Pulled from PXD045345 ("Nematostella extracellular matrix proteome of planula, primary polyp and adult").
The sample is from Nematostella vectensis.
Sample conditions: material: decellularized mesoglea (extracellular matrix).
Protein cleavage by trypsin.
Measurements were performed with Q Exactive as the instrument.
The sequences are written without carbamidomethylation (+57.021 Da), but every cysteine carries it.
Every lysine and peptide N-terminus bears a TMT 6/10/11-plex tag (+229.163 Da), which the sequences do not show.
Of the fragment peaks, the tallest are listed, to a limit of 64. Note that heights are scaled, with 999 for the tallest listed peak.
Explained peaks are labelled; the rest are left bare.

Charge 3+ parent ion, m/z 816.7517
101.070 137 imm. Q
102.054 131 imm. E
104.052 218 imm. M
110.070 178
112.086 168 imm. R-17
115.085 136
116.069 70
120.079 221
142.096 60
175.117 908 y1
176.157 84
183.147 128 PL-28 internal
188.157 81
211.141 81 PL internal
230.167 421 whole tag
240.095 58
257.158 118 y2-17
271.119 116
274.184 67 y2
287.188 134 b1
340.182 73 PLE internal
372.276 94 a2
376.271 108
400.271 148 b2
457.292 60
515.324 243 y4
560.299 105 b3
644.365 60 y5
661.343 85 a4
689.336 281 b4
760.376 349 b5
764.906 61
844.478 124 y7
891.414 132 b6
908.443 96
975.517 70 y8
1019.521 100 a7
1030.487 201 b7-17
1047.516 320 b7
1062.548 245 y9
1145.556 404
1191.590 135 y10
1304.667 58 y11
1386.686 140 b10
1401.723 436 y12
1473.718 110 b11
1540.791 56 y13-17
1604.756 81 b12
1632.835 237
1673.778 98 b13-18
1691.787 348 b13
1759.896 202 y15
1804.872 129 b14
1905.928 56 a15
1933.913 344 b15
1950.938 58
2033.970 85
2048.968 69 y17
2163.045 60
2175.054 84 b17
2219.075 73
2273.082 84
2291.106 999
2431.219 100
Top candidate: GICEAMRPLESMSIEQLVR (prob. 99%)
Modified residues: only the fixed ones
Elemental formula: C100[13C]4H179N28[15N]O32S3
Monoisotopic mass: 2447.2538 Da
Precursor error: -8.4 ppm
Explained intensity: 69%
Bond coverage: 17 of 18
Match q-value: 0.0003
From protein: Dynein heavy chain, cytoplasmic (NEMVEDRAFT_v1g241316, A7RXA1)
Location: 2805-2823
Species: Nematostella vectensis
Precursor neutral mass: 2447.233 Da